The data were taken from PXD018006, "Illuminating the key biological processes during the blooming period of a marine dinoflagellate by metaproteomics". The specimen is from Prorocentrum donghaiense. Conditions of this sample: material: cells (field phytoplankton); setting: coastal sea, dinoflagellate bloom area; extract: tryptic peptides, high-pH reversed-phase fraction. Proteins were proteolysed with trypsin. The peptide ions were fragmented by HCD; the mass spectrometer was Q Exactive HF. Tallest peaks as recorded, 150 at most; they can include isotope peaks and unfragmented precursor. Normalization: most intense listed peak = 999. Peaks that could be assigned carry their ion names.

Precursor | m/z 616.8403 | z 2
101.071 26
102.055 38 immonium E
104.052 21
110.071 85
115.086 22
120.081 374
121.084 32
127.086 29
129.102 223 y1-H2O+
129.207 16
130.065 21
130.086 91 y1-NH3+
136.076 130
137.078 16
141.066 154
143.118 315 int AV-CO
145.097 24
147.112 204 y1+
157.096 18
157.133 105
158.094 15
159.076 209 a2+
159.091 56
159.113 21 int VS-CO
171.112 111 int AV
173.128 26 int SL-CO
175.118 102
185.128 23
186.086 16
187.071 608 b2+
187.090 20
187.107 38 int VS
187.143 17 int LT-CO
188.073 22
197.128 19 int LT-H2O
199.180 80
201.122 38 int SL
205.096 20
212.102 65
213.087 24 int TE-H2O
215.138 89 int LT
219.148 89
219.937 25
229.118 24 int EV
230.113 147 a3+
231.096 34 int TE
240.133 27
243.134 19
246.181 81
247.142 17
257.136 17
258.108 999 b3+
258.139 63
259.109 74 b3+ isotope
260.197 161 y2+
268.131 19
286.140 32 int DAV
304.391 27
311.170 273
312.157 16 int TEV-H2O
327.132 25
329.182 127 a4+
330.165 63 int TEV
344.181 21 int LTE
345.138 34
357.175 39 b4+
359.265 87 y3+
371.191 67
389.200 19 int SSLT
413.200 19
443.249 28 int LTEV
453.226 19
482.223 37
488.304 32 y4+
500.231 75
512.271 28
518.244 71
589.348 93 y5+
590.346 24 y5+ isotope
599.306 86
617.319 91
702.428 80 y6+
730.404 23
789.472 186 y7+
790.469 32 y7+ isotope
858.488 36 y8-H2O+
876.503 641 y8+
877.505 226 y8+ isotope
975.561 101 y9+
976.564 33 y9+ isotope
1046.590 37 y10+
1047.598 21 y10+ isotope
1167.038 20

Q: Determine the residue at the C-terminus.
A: Lysine (K)

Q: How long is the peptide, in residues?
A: A total of 12 residues.

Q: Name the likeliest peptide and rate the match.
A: ADAVSSLTEVLK, high, 99%